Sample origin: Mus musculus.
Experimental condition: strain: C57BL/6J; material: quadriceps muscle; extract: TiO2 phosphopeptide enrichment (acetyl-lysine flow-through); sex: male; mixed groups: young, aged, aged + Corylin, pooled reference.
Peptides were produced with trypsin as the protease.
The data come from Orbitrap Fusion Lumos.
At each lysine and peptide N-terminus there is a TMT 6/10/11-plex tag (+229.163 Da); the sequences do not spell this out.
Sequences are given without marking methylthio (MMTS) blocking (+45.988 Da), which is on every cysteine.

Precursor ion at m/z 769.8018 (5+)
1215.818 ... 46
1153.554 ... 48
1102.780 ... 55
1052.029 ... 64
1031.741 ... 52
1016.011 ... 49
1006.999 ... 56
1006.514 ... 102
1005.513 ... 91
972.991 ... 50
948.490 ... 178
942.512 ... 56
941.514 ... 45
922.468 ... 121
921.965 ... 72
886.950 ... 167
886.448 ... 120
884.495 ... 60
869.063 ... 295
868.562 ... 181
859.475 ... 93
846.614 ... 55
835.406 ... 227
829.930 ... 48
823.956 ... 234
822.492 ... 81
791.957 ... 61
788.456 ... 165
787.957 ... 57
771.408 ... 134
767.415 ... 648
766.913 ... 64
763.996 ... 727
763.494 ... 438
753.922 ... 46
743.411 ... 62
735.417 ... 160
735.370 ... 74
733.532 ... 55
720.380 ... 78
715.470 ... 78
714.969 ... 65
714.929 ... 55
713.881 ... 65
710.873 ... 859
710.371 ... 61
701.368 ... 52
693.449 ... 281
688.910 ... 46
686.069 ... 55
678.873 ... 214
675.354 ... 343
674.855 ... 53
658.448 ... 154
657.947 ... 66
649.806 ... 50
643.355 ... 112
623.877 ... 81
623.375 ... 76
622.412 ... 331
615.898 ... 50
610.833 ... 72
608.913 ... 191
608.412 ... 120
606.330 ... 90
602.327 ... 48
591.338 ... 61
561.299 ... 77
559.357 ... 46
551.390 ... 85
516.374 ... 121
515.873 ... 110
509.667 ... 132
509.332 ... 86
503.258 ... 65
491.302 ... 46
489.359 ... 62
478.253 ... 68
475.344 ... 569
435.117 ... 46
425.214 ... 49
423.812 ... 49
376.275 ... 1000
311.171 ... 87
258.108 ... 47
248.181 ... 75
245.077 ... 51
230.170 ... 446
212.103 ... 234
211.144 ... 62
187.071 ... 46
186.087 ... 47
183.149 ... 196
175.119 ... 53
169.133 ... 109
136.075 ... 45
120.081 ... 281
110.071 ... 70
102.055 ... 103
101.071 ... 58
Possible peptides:
  TM[Oxidation]LEDLGM[Oxidation]DDEGDDDPVPLPNVNAAILKK [0.99]
Modifications: oxidation on M2 and oxidation on M8 | Monoisotopic mass: 3843.9731 Da | Backbone bonds with an ion: 16 of 28 | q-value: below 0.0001 | Species: Mus musculus | Neutral mass: 3843.973 Da
Fragment matches:
m/z 376.28: y1
m/z 764.00: y10^2+ 13C
m/z 230.17: intact tag
m/z 763.49: y10^2+
m/z 869.06: y12^2+ 13C
m/z 835.41: b5
m/z 868.56: y12^2+
m/z 948.49: b6
m/z 771.41: b5-CH4SO
m/z 509.67: y10^3+ 13C
m/z 516.37: y5^2+ 13C
m/z 608.41: y7^2+
m/z 515.87: y5^2+
m/z 102.06: immonium E
m/z 1006.51: b7 13C
m/z 1005.51: b7
m/z 311.17: PNV internal
m/z 509.33: y10^3+
m/z 551.39: y6^2+
m/z 720.38: b4
m/z 715.47: y9^2+ 13C
m/z 478.25: b2
m/z 657.95: y8^2+
m/z 714.97: y9^2+
m/z 591.34: b3
m/z 884.50: b6-CH4SO
m/z 846.61: y3
m/z 733.53: y2
m/z 423.81: y3^2+
m/z 425.21: PNVN internal
m/z 435.12: GM[Oxidation]DD internal
m/z 1215.82: y7
m/z 941.51: b7-CH4SO